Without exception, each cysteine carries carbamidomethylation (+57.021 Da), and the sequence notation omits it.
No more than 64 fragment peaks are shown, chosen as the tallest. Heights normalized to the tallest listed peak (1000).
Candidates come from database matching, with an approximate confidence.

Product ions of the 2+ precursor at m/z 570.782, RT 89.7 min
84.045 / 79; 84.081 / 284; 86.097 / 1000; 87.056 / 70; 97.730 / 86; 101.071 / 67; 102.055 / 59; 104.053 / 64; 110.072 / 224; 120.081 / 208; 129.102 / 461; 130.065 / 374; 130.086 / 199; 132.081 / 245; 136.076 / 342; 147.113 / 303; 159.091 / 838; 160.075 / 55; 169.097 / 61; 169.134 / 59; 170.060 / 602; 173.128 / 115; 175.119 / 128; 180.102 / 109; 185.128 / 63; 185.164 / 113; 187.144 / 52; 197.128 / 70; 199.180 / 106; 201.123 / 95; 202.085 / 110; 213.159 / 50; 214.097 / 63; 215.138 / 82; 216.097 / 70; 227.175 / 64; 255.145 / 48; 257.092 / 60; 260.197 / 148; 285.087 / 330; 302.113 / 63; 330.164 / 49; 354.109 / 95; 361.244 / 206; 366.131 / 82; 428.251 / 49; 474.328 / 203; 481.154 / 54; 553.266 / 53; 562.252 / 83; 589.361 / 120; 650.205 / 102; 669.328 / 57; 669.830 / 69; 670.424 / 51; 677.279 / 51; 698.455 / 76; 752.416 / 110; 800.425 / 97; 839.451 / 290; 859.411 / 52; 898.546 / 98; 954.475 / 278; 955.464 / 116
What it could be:
1) WDSYDLTIK (99%)
Formula: C53H77N11O17
Bond coverage: 7 of 8
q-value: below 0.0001
From protein: Protocadherin 1 (Pcdh1, F7BJK1)
Location: 82-90
Measured neutral mass: 1139.549 Da
Residues the ladder does not order: Y4-D5
Fragment ions:
84.045 / 79 (?); 84.081 / 284 (immonium K-NH3); 86.097 / 1000 (immonium L/I); 87.056 / 70 (?); 97.730 / 86 (?); 101.071 / 67 (?); 102.055 / 59 (?); 104.053 / 64 (?); 110.072 / 224 (?); 120.081 / 208 (?); 129.102 / 461 (y1-H2O); 130.065 / 374 (?); 130.086 / 199 (y1-NH3); 132.081 / 245 (?); 136.076 / 342 (immonium Y); 147.113 / 303 (y1); 159.091 / 838 (immonium W); 160.075 / 55 (?); 169.097 / 61 (?); 169.134 / 59 (?); 170.060 / 602 (?); 173.128 / 115 (?); 175.119 / 128 (?); 180.102 / 109 (?); 185.128 / 63 (?); 185.164 / 113 (?); 187.144 / 52 (int(LT-CO)); 197.128 / 70 (int(LT-H2O)); 199.180 / 106 (?); 201.123 / 95 (?); 202.085 / 110 (?); 213.159 / 50 (?); 214.097 / 63 (?); 215.138 / 82 (int(LT)); 216.097 / 70 (?); 227.175 / 64 (?); 255.145 / 48 (?); 257.092 / 60 (?); 260.197 / 148 (y2); 285.087 / 330 (?); 302.113 / 63 (b2); 330.164 / 49 (int(DLT)); 354.109 / 95 (?); 361.244 / 206 (y3); 366.131 / 82 (int(DSY)); 428.251 / 49 (?); 474.328 / 203 (y4); 481.154 / 54 (int(DSYD)); 553.266 / 53 (?); 562.252 / 83 (?); 589.361 / 120 (?); 650.205 / 102 (?); 669.328 / 57 (?); 669.830 / 69 (?); 670.424 / 51 (?); 677.279 / 51 (?); 698.455 / 76 (?); 752.416 / 110 (y6); 800.425 / 97 (?); 839.451 / 290 (y7); 859.411 / 52 (?); 898.546 / 98 (?); 954.475 / 278 (y8); 955.464 / 116 (?)

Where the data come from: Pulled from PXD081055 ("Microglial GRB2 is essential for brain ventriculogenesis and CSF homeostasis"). Taxonomy: Mus musculus. Sample details: material: whole brain; genotype: microglia-specific Grb2 knockout (Cx3cr1-Cre Grb2 fl/fl); health: hydrocephalus. Digestion protease: trypsin. Fragmentation was carried out by HCD, with Q Exactive Plus as the instrument.